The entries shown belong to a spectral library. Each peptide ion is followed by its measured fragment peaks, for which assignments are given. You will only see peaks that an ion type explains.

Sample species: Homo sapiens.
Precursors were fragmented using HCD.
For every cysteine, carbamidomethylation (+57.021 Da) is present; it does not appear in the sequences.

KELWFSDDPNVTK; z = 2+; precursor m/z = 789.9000
129.103  0.31 y(1)-H2O
130.087  0.03 y(1)-NH3
147.114  0.06 y(1)
159.093  0.03 Imm-W
201.126  0.04 int VT
212.105  0.16 int PN
240.136  0.16 b(2)-H2O
248.162  0.22 y(2)
258.147  0.05 b(2)
311.174  0.07 int PNV
347.231  0.05 y(3)
371.233  0.18 b(3)
529.320  0.06 a(4)
557.313  0.17 b(4)
558.330  1.00 y(5)
704.376  0.15 b(5)
875.418  0.21 y(8)
906.445  0.05 b(7)
1021.471  0.37 b(8)
1022.483  0.60 y(9)
1208.562  0.25 y(10)
1232.556  0.13 b(10)
1321.670  0.24 y(11)
1331.629  0.06 b(11)
1450.703  0.04 y(12)
Assignment confidence: 99%